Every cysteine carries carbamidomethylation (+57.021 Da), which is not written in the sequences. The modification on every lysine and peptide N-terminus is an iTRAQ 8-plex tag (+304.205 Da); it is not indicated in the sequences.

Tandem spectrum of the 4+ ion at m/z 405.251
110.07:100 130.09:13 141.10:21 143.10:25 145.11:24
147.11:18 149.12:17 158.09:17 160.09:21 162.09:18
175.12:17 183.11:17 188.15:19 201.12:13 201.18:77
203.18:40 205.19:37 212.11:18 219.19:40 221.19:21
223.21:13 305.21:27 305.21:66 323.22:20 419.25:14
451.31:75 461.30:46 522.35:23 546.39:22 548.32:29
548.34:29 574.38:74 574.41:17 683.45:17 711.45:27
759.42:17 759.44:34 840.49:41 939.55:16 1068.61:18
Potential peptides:
1. VGLHEVEVK	highly likely, 90%
PTMs: only the fixed ones
Elemental formula: C59[13C]14H124N18[15N]2O20
Calculated mass: 1616.9711 Da
Backbone bonds with an ion: 7 of 8
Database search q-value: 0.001
Observed mass: 1616.975 Da
Stretches of unproven order: V1-G2
Peak identities: 110.07 immonium H | 305.21 whole tag | 451.31 y1 | 461.30 b2 | 546.39 a3 | 574.38 b3 | 683.45 a4 | 711.45 b4 | 840.49 b5 | 939.55 b6 | 1068.61 b7

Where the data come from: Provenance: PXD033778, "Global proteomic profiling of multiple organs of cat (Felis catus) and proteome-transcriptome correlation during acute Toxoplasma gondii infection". The analysed material came from Felis catus. Sample conditions: time: 7 days post-infection. Protease for the digest: trypsin. Source instrument: TripleTOF 5600.